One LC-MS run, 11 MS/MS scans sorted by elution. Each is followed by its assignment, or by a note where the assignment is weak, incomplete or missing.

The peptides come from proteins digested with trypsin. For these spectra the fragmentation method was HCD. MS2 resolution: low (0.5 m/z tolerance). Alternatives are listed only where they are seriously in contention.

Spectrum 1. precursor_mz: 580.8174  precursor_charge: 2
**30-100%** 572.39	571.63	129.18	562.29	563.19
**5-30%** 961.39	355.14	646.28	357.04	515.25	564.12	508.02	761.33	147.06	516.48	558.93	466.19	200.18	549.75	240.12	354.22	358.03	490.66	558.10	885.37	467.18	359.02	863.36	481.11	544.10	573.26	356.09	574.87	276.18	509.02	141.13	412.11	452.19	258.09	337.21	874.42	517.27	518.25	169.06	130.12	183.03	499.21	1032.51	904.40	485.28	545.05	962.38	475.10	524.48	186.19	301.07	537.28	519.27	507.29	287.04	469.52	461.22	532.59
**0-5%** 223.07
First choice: unknown

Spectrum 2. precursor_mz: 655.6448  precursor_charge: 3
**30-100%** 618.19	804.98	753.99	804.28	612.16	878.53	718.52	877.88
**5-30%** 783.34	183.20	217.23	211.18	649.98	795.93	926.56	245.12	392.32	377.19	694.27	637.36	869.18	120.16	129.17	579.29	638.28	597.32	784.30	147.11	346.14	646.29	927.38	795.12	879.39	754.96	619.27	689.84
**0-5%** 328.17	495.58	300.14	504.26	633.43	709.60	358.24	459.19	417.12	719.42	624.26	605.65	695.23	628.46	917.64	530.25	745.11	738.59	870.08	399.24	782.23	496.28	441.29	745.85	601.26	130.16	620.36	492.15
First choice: LPFTAGANGEQK(cam)DSDTEK (75%) or something else (25%)
Fragment ions:
y17(3+) 618.19
y14(2+) 753.99
y15(2+) 804.28
y13(2+) 718.52
y16(2+) 877.88
a2 183.20
b2 211.18
precursor-H2O(3+) 649.98
y17(2+) 926.56
y3 377.19
y6 694.27
y16-H2O(2+) 869.18
immonium F 120.16
y1-H2O 129.17
y5 579.29
y10(2+) 597.32
y1 147.11
y12(2+) 689.84
b3 358.24
b4 459.19
y6 iso1 695.23
b5 530.25
b4-H2O 441.29
y4 492.15

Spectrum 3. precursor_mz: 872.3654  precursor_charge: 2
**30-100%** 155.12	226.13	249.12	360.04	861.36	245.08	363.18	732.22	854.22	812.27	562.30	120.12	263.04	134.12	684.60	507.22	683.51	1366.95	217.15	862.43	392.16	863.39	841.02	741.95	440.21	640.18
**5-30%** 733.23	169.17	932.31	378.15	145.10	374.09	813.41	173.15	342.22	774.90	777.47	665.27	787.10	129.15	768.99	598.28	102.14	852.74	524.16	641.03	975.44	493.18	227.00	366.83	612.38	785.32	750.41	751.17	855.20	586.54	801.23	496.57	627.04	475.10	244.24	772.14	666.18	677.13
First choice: ATAPVKDEYEFDEDD (99%)
Fragment ions:
b2-H2O 155.12
b3-H2O 226.13
y2 249.12
b8 812.27
immonium F 120.12
y1 134.12
b7 683.51
b5 440.21
y5 640.18
y7 932.31
y3 378.15
a2 145.10
b8 iso1 813.41
b2 173.15
b7(2+) 342.22
y13-H2O(2+) 777.47
b7-H2O 665.27
b9 975.44
y4 493.18
y4-H2O 475.10
b3 244.24

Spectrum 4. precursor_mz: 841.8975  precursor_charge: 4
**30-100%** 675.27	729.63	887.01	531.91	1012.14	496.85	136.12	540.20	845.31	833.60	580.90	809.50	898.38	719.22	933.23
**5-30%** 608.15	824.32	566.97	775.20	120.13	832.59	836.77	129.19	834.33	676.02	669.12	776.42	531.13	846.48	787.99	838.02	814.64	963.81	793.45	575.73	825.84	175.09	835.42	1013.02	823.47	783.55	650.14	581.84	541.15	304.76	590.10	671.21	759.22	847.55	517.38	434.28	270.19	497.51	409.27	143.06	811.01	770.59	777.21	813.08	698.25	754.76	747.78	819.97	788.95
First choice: LRPEDSFM(ox)SVYPMQTEHHQTPLDYNRR at M+1 (90%) or LRPEDSFMSVYPM(ox)QTEHHQTPLDYNRR at M+1 (5%)
Localization is not certain.
Fragment ions (first sequence):
y16(3+) 675.27
y17(3+) 729.63
y16(2+) 1012.14
b8(2+) 496.85
immonium Y 136.12
b9(2+) 540.20
b7 845.31
y13(2+) 833.60
y14(2+) 898.38
y7 933.23
y4 608.15
immonium F 120.13
b7 iso1 846.48
y1 175.09
y12(2+) 783.55
y4(2+) 304.76
b11(2+) 671.21
b2 270.19
b6 698.25

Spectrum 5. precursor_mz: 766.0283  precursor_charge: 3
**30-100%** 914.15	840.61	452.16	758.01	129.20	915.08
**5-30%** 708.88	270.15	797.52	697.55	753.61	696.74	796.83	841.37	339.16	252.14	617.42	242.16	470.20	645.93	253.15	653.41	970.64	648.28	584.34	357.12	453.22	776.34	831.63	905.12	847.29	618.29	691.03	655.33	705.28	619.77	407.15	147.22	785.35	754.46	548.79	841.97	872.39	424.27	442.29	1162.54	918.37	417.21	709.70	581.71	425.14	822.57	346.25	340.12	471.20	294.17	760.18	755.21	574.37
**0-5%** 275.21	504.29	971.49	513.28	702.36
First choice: (cam)-DPSLFSSLSASSTSSHGSSAAQK (60%) or D(cam)PSLFSSLSASSTSSHGSSAAQK (10%) or something else (30%)
Localization is not certain.
Fragment ions (first sequence):
y19(2+) 914.15
y18(2+) 840.61
b4-H2O 452.16
y1-H2O 129.20
y22(3+) 708.88
b2 270.15
y16(2+) 753.61
y15(2+) 696.74
y17(2+) 796.83
b3-H2O 339.16
b2-H2O 252.14
b5 617.42
a2 242.16
b4 470.20
y14(2+) 653.41
y20(2+) 970.64
y7 648.28
b3 357.12
b4-H2O iso1 453.22
y18-H2O(2+) 831.63
y19-H2O(2+) 905.12
y1 147.22
y8 785.35
y9 872.39
a4 442.29
y4 417.21
y3 346.25
b4 iso1 471.20
precursor-H2O(3+) 760.18
y2 275.21
y5 504.29

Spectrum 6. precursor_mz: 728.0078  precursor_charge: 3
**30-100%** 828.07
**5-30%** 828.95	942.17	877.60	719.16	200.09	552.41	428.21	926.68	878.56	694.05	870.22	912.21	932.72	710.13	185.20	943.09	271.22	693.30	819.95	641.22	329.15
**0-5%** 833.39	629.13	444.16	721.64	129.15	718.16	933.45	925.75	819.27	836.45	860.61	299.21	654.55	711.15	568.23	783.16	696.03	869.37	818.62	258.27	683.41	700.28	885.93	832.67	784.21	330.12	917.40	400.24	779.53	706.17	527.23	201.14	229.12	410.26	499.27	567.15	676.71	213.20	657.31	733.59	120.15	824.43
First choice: AGAVEVPGDC(cam)VPSEGDYRFR at M+1 (90%)
Fragment ions:
y14(2+) 828.07
y16(2+) or y7 942.17
y15(2+) 877.60
b3 200.09
y14(3+) 552.41
b5 428.21
y11(2+) 693.30
y4 641.22
b2 129.15
b4 299.21
b6 527.23
immonium F 120.15

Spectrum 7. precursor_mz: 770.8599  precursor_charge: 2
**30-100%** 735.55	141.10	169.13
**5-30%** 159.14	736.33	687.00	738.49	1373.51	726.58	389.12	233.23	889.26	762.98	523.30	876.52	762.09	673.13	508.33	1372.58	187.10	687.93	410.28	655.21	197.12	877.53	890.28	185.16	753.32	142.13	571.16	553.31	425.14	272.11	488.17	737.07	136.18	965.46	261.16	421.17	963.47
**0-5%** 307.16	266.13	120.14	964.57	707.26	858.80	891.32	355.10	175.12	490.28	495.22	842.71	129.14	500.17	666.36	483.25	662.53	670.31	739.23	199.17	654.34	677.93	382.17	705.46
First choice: APPSGLESFFSNC(cam)K (99%)
Fragment ions:
y13(2+) 735.55
a2 141.10
b2 169.13
y12(2+) 687.00
y13-H2O(2+) 726.58
y7 889.26
b6 523.30
precursor-H2O(2+) 762.09
y4 508.33
y12 1372.58
b5 410.28
y5 655.21
y7 iso1 890.28
y3 421.17
y2 307.16
b3 266.13
immonium F 120.14
y4-H2O 490.28
a6 495.22
y1-H2O 129.14
b8 739.23
a5 382.17

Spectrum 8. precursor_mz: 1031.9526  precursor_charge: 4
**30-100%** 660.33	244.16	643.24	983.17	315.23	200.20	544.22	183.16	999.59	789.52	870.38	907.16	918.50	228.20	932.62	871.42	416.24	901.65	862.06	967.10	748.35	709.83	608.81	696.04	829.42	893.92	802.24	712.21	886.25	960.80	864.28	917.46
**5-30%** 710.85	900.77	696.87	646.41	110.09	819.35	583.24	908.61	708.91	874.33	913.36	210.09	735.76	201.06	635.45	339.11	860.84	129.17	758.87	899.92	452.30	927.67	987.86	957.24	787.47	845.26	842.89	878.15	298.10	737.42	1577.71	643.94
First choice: EFEVKDPELEAQGDDMVC(cam)DDPEAGEMTSENLVQTAPK at M+1 (60%) or EFEVKDPELEAQ(deam)GDDMVC(cam)DDPEAGEMTSENLVQTAPK (20%) or something else (20%)
The 1 Da shift has two readings: isotope or deamidation.
Fragment ions (first sequence):
y2 244.16
y6 643.24
y3 315.23
y5 544.22
y9 999.59
y8 870.38
y4 416.24
y17(2+) 901.65
b17(2+) 967.10
b6 748.35
b10(2+) 608.81
b16(2+) 917.46
b11-H2O(2+) 635.45
y1-H2O 129.17
b7 845.26
y3-NH3 298.10

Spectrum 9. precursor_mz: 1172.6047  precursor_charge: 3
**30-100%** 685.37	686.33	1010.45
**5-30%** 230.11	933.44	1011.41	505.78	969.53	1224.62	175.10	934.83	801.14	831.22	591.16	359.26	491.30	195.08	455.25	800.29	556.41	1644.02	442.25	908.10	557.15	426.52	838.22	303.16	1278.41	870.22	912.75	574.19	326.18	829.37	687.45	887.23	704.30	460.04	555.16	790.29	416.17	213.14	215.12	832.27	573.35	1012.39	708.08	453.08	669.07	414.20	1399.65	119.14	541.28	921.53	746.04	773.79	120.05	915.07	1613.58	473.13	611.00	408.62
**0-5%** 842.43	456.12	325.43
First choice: TQETMLQQRPSVFQGTNGTSVITPLDPTAQLR at M+1 (85%) or something else (15%)
Fragment ions:
y6 685.37
y6 iso1 686.33
y9 1010.45
b2 230.11
y9 iso1 1011.41
y9(2+) 505.78
y27-H2O(3+) 969.53
y11 1224.62
y1 175.10
b5 591.16
b3 359.26
y7 800.29
y10(2+) 556.41
y24(2+) 1278.41
b5-NH3 574.19
b6 704.30
b4 460.04
y3 416.17
b12 1399.65
b13(2+) 773.79
y16(2+) 842.43

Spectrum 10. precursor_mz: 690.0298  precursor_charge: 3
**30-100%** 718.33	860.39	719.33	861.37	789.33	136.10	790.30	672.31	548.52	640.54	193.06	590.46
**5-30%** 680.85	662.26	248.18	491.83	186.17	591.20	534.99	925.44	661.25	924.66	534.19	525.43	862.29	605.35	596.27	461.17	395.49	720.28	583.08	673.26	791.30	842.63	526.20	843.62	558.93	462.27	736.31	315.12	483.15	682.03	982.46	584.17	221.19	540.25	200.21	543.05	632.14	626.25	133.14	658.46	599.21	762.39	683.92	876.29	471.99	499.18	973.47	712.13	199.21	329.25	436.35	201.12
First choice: unidentified

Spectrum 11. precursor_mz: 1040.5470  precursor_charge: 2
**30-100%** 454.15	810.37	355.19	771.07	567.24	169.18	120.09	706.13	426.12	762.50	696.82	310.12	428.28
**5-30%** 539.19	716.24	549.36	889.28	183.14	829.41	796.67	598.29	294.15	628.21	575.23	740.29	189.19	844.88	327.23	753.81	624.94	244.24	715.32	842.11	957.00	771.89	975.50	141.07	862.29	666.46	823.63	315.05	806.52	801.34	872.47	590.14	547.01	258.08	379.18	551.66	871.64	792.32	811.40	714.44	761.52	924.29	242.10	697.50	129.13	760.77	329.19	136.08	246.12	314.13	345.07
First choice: GSPLVLKDPSLFSSLSASSTS (65%) or something else (35%)
Fragment ions:
b5 454.15
b8 810.37
b4 355.19
b6 567.24
immonium F 120.09
a5 426.12
y6 539.19
b6-H2O 549.36
y3 294.15
a4 327.23
b8-H2O 792.32
b8 iso1 811.40
b3 242.10